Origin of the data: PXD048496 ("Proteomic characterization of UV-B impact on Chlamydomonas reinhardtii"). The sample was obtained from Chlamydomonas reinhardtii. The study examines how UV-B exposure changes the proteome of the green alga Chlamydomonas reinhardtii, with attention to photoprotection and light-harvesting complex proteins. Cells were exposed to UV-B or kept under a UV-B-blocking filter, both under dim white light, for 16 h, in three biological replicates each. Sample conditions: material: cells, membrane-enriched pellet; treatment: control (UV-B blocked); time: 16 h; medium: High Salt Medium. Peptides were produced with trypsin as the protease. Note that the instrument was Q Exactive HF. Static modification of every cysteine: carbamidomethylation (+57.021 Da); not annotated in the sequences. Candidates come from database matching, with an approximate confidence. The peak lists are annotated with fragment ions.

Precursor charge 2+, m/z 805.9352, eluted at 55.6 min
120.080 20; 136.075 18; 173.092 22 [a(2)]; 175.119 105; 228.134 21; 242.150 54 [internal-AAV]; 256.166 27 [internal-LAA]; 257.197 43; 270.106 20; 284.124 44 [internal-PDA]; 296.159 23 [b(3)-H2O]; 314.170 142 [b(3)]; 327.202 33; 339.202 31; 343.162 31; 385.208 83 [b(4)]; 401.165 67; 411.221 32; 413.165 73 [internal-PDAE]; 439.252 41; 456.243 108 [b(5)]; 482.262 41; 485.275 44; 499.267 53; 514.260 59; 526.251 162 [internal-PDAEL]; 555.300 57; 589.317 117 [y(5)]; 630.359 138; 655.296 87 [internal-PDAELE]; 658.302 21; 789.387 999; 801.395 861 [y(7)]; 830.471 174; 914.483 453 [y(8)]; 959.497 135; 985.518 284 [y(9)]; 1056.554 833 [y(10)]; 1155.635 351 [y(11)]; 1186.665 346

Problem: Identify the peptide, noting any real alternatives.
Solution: AELAAVAALPDAELEK
Confidence in the match: firm
Alternatives: none close

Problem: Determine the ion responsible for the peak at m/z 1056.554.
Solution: The ion y(10) gives the peak at m/z 1056.554; it corresponds to the last 10 residues (AALPDAELEK), charge 1+.